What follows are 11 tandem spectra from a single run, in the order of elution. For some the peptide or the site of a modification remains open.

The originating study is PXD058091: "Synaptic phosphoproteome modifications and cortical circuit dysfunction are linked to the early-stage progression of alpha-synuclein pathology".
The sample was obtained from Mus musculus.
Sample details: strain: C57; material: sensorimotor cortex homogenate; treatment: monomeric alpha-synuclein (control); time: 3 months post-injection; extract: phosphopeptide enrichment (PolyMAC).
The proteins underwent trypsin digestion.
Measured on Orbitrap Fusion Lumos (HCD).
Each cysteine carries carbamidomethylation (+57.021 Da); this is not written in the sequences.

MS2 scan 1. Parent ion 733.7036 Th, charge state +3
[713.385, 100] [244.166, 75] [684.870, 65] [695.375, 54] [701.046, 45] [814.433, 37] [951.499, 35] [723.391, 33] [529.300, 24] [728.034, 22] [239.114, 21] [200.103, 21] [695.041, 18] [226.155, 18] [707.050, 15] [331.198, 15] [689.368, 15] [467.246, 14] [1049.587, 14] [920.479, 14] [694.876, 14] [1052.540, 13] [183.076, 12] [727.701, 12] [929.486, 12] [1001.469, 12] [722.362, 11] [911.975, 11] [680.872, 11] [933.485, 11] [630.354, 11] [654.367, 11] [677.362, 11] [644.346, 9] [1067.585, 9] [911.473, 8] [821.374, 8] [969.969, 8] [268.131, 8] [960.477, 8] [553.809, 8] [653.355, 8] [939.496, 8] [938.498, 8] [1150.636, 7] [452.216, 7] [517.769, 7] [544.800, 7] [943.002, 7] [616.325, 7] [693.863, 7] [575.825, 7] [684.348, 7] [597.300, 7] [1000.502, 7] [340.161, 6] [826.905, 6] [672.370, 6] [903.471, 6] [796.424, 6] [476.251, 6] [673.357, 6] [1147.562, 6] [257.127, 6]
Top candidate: AQGQIRS[Phospho]PTKTHTPSPTSPK [95%]
Matched intensity: 71% | Organism: Mus musculus | Precursor neutral mass: 2198.089 Da
Peak annotations: 244.166 (y2+), 331.198 (y3+), 529.300 (y5+), 616.325 (y6+), 713.385 (y7+), 814.433 (y8+), 951.499 (y9+), 476.251 (y9++), 1052.540 (y10+), 1000.502 (y18++), 200.103 (b2+), 257.127 (b3+), 654.367 (b6+), 821.374 (b7+), 1147.562 (b10+), 226.155 (y2-H2O+), 695.375 (y7-H2O+), 796.424 (y8-H2O+), 933.485 (y9-H2O+), 467.246 (y9-H2O++), 517.769 (y10-H2O++), 680.872 (y13-H2O++), 183.076 (b2-NH3+), 239.114 (b3-H2O+), 723.391 (b7-H3PO4+), 1001.469 (b9-H2O+), 1049.587 (b10-H3PO4+), 1150.636 (b11-H3PO4+), 575.825 (b11-H3PO4++), 644.346 (b12-H3PO4++), 694.876 (b13-H3PO4++), 826.905 (b15-H2O++), 929.486 (b18-H3PO4++), 969.969 (b18-NH3++), 701.046 (parent-H3PO4+++), 727.701 (parent-H2O+++), 728.034 (parent-NH3+++), 340.161 (THT internal)

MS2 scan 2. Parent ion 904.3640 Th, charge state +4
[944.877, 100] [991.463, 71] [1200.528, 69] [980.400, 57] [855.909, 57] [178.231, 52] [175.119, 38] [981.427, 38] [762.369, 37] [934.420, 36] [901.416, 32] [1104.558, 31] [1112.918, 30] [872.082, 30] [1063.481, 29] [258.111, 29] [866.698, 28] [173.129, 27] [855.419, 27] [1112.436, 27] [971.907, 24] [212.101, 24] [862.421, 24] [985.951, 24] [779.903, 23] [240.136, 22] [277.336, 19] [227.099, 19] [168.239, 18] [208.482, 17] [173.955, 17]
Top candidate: TPT[Phospho]PLMANDSTETSEAGEEEEDHEGDSENKER [25%] / T[Phospho]PTPLMANDSTETSEAGEEEEDHEGDSENKER [15%] / TPTPLMANDS[Phospho]TETSEAGEEEEDHEGDSENKER [5%] / something unlisted [55%]
These differ only in where the modification sits.
Precursor neutral mass: 3613.427 Da
Peak annotations for the first candidate: 175.119 (y1+), 762.369 (y6+), 934.420 (y8+), 1063.481 (y9+), 1200.528 (y10+), 944.877 (y16++), 980.400 (y17++), 258.111 (EAG internal)

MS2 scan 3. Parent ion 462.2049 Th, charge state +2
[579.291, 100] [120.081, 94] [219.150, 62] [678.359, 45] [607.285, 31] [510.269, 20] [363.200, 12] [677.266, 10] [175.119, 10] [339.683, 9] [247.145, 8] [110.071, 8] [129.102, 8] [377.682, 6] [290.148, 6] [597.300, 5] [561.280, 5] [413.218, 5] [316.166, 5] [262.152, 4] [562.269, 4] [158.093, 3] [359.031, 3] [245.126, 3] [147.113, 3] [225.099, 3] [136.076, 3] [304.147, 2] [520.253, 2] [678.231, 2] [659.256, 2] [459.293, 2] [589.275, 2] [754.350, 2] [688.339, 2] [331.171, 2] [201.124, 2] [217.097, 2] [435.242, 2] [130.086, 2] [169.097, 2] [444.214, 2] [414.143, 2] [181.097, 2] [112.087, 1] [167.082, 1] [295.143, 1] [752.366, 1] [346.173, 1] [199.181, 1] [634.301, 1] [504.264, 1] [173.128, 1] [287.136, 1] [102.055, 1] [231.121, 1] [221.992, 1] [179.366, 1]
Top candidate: FVS[Phospho]FTSR [99%]
Matched intensity: 77% | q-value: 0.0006 | Organism: Mus musculus | Precursor neutral mass: 922.395 Da
Peak annotations: 175.119 (y1+), 262.152 (y2+), 363.200 (y3+), 510.269 (y4+), 677.266 (y5+), 247.145 (b2+), 414.143 (b3+), 158.093 (y1-NH3+), 245.126 (y2-NH3+), 346.173 (y3-NH3+), 579.291 (y5-H3PO4+), 659.256 (y5-H2O+), 290.148 (y5-H3PO4++), 678.359 (y6-H3PO4+), 339.683 (y6-H3PO4++), 316.166 (b3-H3PO4+), 219.150 (a2+), 413.218 (parent-H3PO4++), 112.087 (imm(R-NH3)), 120.081 (imm(F))

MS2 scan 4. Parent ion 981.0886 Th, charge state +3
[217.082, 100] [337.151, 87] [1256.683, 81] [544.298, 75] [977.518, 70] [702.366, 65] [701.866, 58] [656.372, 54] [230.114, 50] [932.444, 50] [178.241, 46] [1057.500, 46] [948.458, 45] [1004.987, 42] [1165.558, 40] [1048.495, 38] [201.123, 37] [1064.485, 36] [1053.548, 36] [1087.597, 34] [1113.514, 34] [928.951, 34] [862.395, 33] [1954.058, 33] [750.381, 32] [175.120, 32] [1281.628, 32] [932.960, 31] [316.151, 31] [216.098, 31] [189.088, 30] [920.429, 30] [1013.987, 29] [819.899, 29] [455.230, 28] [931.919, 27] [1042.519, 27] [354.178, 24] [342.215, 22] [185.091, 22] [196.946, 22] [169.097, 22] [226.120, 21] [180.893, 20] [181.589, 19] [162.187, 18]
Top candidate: no confident match
Precursor neutral mass: 2940.244 Da

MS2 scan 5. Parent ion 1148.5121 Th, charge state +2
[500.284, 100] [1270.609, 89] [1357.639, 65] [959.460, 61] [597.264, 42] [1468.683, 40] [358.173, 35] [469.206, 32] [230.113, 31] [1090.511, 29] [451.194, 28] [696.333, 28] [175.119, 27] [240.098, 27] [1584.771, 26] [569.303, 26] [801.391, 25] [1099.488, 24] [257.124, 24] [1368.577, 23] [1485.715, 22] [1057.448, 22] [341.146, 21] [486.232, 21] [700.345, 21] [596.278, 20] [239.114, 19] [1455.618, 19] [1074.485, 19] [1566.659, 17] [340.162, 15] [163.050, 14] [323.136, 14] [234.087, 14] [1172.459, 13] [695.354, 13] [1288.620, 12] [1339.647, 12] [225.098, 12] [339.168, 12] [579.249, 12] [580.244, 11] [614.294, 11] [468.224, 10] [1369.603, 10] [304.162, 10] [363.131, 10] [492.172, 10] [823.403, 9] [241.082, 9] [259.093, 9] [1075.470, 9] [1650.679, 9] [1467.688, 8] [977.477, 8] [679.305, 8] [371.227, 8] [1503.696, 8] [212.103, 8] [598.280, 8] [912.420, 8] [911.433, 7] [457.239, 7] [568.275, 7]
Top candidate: QQTQQVQSPVDSATMS[Phospho]PVER [90%]
Matched intensity: 73% | Organism: Mus musculus | Precursor neutral mass: 2295.010 Da
Peak annotations: 175.119 (y1+), 304.162 (y2+), 500.284 (y4+), 1057.448 (y9+), 1172.459 (y10+), 1368.577 (y12+), 1455.618 (y13+), 257.124 (b2+), 358.173 (b3+), 486.232 (b4+), 614.294 (b5+), 569.303 (y5-H3PO4+), 700.345 (y6-H3PO4+), 801.391 (y7-H3PO4+), 959.460 (y9-H3PO4+), 1074.485 (y10-H3PO4+), 1270.609 (y12-H3PO4+), 1357.639 (y13-H3PO4+), 1485.715 (y14-H3PO4+), 1566.659 (y14-NH3+), 1584.771 (y15-H3PO4+), 1075.470 (y19-H2O++), 239.114 (b2-H2O+), 240.098 (b2-NH3+), 340.162 (b3-H2O+), 341.146 (b3-NH3+), 468.224 (b4-H2O+), 469.206 (b4-NH3+), 596.278 (b5-H2O+), 597.264 (b5-NH3+), 695.354 (b6-H2O+), 696.333 (b6-NH3+), 823.403 (b7-H2O+), 911.433 (b8-NH3+), 212.103 (QT-H2O internal), 230.113 (QT internal), 457.239 (TQQV internal)

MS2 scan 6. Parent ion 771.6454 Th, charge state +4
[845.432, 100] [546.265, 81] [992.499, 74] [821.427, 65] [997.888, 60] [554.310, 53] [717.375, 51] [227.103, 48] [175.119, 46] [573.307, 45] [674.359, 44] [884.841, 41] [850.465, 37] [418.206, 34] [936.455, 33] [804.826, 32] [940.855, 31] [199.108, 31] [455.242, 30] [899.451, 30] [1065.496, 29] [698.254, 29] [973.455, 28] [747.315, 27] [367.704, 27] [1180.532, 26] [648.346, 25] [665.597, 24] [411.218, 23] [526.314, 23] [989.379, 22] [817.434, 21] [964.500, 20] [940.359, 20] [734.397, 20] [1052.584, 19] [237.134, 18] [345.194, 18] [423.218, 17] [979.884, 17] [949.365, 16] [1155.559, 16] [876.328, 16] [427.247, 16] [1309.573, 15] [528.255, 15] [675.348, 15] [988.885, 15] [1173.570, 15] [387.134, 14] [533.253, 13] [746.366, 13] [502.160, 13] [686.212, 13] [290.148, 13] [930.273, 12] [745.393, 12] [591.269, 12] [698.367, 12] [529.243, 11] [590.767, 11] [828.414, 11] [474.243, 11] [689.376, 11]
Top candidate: KQELANSSDVTLPDRPLS[Phospho]PPLTAPPTMK [60%] / something unlisted [40%]
Precursor neutral mass: 3082.552 Da
Peak annotations: 573.307 (y5+), 745.393 (y7+), 1052.584 (y10+), 899.451 (y16++), 675.348 (y25++++), 973.455 (b9+), 1173.570 (b11+), 850.465 (y16-H3PO4++), 528.255 (b10-NH3++), 1155.559 (b11-H2O+)

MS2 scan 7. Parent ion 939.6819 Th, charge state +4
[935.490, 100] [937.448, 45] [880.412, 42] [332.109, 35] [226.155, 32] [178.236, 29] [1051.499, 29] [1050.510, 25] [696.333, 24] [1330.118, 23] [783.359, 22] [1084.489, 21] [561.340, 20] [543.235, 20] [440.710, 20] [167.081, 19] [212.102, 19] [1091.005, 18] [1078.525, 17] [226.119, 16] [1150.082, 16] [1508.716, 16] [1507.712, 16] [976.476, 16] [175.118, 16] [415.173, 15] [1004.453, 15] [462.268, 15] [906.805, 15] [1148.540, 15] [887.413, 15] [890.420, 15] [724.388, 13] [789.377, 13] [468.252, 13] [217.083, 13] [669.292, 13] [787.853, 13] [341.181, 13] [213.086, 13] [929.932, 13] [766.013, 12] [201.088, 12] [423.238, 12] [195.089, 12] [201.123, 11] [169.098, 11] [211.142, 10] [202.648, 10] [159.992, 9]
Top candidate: SEDLSS[Phospho]GVPKPPAASILHSHSYSDEFGPSGTDFTR [20%] / SEDLS[Phospho]SGVPKPPAASILHSHSYSDEFGPSGTDFTR [15%] / SEDLSSGVPKPPAAS[Phospho]ILHSHSYSDEFGPSGTDFTR [15%] / SEDLSSGVPKPPAASILHS[Phospho]HSYSDEFGPSGTDFTR [10%] / something unlisted [40%]
These differ only in where the modification sits.
Precursor neutral mass: 3754.698 Da
Peak annotations for the first candidate: 175.118 (y1+), 423.238 (y3+), 696.333 (y6+), 783.359 (y7+), 880.412 (y8+), 440.710 (y8++), 937.448 (y9+), 1084.489 (y10+), 217.083 (b2+), 332.109 (b3+), 1330.118 (y25-NH3++)

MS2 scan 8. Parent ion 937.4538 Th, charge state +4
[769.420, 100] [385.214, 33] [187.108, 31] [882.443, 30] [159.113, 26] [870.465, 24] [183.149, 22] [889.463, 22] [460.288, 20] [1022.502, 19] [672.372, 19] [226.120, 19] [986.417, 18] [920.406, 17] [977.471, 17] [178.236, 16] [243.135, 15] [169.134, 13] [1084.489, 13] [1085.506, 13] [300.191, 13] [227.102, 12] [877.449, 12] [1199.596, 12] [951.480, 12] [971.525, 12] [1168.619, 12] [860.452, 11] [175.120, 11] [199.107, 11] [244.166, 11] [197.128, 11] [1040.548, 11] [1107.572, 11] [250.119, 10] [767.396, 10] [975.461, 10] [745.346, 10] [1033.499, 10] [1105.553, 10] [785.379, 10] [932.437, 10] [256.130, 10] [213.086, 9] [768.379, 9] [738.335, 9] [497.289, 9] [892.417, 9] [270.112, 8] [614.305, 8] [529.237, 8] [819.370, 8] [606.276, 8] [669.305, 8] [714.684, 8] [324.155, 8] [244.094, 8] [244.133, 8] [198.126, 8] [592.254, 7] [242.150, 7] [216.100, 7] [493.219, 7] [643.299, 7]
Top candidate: SVIEPLPVTPTRDVATS[Phospho]PIS[Phospho]PTENNTTPPDALTR [25%] / SVIEPLPVT[Phospho]PTRDVATS[Phospho]PISPTENNTTPPDALTR [20%] / SVIEPLPVT[Phospho]PTRDVATSPIS[Phospho]PTENNTTPPDALTR [15%] / something unlisted [40%]
These differ only in where the modification sits.
Precursor neutral mass: 3745.786 Da
Peak annotations for the first candidate: 175.120 (y1+), 460.288 (y4+), 672.372 (y6+), 769.420 (y7+), 385.214 (y7++), 870.465 (y8+), 971.525 (y9+), 1199.596 (y11+), 187.108 (b2+), 300.191 (b3+), 159.113 (a2+)

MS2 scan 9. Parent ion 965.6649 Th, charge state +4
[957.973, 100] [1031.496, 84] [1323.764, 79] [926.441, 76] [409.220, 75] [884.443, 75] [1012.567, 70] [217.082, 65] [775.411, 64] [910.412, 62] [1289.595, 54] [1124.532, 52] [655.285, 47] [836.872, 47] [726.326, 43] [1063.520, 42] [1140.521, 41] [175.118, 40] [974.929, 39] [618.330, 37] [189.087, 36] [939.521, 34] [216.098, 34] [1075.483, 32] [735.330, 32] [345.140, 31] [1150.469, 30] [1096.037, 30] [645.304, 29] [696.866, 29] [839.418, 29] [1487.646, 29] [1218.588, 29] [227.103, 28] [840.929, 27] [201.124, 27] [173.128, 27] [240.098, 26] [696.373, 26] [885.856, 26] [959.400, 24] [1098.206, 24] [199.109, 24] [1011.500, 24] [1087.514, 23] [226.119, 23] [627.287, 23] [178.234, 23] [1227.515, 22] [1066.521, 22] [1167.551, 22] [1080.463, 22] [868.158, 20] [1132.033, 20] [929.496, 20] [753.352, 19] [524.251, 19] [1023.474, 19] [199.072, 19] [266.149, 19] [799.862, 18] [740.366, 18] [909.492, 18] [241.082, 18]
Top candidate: S[Phospho]AFKLDSDS[Phospho]DEEDAQFFSMASGVPQTPAPEPSRR [30%] / S[Phospho]AFKLDS[Phospho]DSDEEDAQFFSMASGVPQTPAPEPSRR [30%] / SAFKLDS[Phospho]DS[Phospho]DEEDAQFFSMASGVPQTPAPEPSRR [25%]
These differ only in where the modification sits.
Organism: Mus musculus | Precursor neutral mass: 3858.630 Da
Peak annotations for the first candidate: 175.118 (y1+), 909.492 (y8+), 618.330 (y11++), 696.373 (y13++), 775.411 (y15++), 840.929 (y16++), 884.443 (y17++), 957.973 (y18++), 1031.496 (y19++), 627.287 (b5+), 216.098 (ASG internal), 266.149 (PAP internal)

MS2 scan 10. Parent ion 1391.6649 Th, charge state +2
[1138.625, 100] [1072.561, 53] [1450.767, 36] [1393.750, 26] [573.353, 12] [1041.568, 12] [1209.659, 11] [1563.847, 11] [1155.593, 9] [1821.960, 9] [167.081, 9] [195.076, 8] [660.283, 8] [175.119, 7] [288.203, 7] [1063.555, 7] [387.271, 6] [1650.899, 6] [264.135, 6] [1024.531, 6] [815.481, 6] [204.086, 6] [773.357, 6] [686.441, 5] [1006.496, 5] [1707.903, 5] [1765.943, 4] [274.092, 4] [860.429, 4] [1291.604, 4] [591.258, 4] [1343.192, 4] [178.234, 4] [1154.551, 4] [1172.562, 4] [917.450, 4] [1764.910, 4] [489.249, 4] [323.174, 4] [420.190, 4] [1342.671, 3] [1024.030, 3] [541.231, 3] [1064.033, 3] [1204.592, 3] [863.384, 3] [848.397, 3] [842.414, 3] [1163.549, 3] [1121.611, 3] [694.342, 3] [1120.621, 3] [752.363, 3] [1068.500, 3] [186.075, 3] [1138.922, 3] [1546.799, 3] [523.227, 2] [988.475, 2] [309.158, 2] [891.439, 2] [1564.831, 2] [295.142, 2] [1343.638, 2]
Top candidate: TGSEPS[Phospho]PPQGGGSLGPSAPPEEIWVLR [95%]
Matched intensity: 75% | Organism: Mus musculus | Precursor neutral mass: 2781.315 Da
Peak annotations: 175.119 (y1+), 288.203 (y2+), 387.271 (y3+), 573.353 (y4+), 686.441 (y5+), 815.481 (y6+), 1041.568 (y8+), 1138.625 (y9+), 1209.659 (y10+), 1393.750 (y12+), 1450.767 (y13+), 1563.847 (y14+), 1650.899 (y15+), 1707.903 (y16+), 1764.910 (y17+), 1821.960 (y18+), 1024.030 (y20++), 1072.561 (y21++), 1204.592 (y23++), 1024.531 (y8-NH3+), 1120.621 (y9-H2O+), 1121.611 (y9-NH3+), 1546.799 (y14-NH3+), 1063.555 (y21-H2O++), 1064.033 (y21-NH3++), 1155.593 (y23-H3PO4++), 541.231 (b6-H3PO4+), 863.384 (b9-H3PO4+), 1291.604 (b15-H3PO4+), 1342.671 (parent-H3PO4++), 323.174 (PPQ internal), 752.363 (PPEEIW internal)

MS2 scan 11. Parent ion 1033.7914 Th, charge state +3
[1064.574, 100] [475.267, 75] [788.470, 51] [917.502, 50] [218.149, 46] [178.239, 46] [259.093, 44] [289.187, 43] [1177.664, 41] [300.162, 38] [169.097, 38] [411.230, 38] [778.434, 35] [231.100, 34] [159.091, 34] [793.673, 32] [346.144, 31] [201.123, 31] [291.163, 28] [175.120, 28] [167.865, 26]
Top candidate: VGAGS[Phospho]QTVETGS[Phospho]ETEEEAIFESLIWAAK [15%] / VGAGS[Phospho]QT[Phospho]VETGSETEEEAIFESLIWAAK [10%] / VGAGSQT[Phospho]VETGS[Phospho]ETEEEAIFESLIWAAK [10%] / VGAGS[Phospho]QTVET[Phospho]GSETEEEAIFESLIWAAK [10%] / something unlisted [55%]
These differ only in where the modification sits.
Precursor neutral mass: 3098.352 Da
Peak annotations for the first candidate: 218.149 (y2+), 289.187 (y3+), 475.267 (y4+), 788.470 (y7+), 917.502 (y8+), 1064.574 (y9+), 1177.664 (y10+), 201.123 (y2-NH3+), 231.100 (ET internal), 259.093 (EE internal), 159.091 (imm(W))